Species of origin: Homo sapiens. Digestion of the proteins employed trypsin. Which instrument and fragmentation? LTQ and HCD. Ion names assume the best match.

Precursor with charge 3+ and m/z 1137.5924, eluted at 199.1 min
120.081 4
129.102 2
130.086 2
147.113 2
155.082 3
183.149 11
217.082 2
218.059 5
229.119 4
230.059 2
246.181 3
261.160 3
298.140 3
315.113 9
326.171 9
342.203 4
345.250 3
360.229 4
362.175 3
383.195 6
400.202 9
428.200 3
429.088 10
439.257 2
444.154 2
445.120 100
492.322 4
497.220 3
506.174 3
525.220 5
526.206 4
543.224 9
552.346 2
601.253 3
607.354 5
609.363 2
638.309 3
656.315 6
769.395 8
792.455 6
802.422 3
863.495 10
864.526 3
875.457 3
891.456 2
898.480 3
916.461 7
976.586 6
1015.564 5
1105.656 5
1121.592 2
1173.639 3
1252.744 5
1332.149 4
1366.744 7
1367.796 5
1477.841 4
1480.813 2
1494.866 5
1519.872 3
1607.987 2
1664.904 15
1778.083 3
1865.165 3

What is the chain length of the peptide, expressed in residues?
It contains 30 residues.

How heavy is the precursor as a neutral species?
Result 3409.755 Da; calc: (m/z − 1.00728) × 3.

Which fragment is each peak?
1664.904 is y14; 863.495 is y7; 543.224 is b5; 315.113 is b3; 400.202 is a4; 326.171 is internal PID; 769.395 is b7; 916.461 is b8; 1366.744 is y11; 976.586 is y8; 383.195 is internal GPID; 792.455 is y6; 656.315 is b6; 218.059 is b2; 525.220 is b5-H2O; 607.354 is y5; 342.203 is internal IDL; 120.081 is imm(F); 492.322 is y4; 360.229 is internal LFV; 428.200 is b4; 638.309 is b6-H2O; 246.181 is y2; 362.175 is internal DFV; 345.250 is y3; 129.102 is y1-H2O; 552.346 is internal PIDLL; 439.257 is internal PIDL; 147.113 is y1; 130.086 is y1-NH3

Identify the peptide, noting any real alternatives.
C[Carbamidomethyl]GPIDLLFVLDSSESIGLQNFEIAK[Carbamidomethyl]DFVVK, probability 90%

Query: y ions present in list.
y1, y2, y3, y4, y5, y6, y7, y8, y11 and y14.

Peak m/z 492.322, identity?
Assignment for m/z 492.322: y4, i.e. the last 4 residues (FVVK), charge 1+.